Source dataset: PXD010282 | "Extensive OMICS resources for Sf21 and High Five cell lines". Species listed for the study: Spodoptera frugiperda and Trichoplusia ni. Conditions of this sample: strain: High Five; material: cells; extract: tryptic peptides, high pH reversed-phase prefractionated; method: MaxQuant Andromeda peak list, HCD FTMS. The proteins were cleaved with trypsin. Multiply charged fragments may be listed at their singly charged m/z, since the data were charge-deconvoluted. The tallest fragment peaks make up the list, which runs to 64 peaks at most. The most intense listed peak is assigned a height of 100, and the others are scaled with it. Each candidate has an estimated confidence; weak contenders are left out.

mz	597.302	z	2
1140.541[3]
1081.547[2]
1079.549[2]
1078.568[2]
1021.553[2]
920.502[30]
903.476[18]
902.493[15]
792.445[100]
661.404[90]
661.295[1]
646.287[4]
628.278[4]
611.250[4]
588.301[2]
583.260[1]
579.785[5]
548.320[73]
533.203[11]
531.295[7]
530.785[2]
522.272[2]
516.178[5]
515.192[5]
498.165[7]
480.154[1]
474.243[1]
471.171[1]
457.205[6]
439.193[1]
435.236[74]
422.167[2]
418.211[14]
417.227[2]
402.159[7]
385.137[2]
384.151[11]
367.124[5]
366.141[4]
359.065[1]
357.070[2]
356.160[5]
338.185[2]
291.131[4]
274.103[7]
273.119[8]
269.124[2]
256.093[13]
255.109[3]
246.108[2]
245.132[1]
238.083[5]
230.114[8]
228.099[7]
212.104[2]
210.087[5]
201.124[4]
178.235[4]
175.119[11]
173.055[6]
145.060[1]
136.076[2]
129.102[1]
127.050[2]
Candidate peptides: {"N[Deamidated]GTQMILPYR": "99%"}
Formula: C52H84N14O16S
Share of listed intensity explained: 82%
Taxon: Trichoplusia ni
Order not fixed by the main ion series: none
Fragment assignments:
1140.541[3] unknown
1081.547[2] unknown
1079.549[2] unknown
1078.568[2] y9
1021.553[2] y8
920.502[30] y7
903.476[18] y7-NH3
902.493[15] unknown
792.445[100] y6
661.404[90] y5
661.295[1] unknown
646.287[4] b6
628.278[4] b6-H2O
611.250[4] unknown
588.301[2] parent-H2O²⁺
583.260[1] unknown
579.785[5] unknown
548.320[73] y4
533.203[11] b5
531.295[7] y4-NH3
530.785[2] y9-H2O²⁺
522.272[2] unknown
516.178[5] b5-NH3
515.192[5] b5-H2O
498.165[7] unknown
480.154[1] unknown
474.243[1] unknown
471.171[1] unknown
457.205[6] unknown
439.193[1] unknown
435.236[74] y3
422.167[2] unknown
418.211[14] y3-NH3
417.227[2] y3-H2O
402.159[7] b4
385.137[2] b4-NH3
384.151[11] b4-H2O
367.124[5] unknown
366.141[4] unknown
359.065[1] unknown
357.070[2] unknown
356.160[5] unknown
338.185[2] y2
291.131[4] unknown
274.103[7] b3
273.119[8] unknown
269.124[2] unknown
256.093[13] b3-H2O
255.109[3] unknown
246.108[2] a3
245.132[1] internal-MI
238.083[5] unknown
230.114[8] internal-TQ
228.099[7] unknown
212.104[2] internal-TQ-H2O
210.087[5] unknown
201.124[4] unknown
178.235[4] unknown
175.119[11] y1
173.055[6] b2
145.060[1] a2
136.076[2] immonium Y
129.102[1] unknown
127.050[2] unknown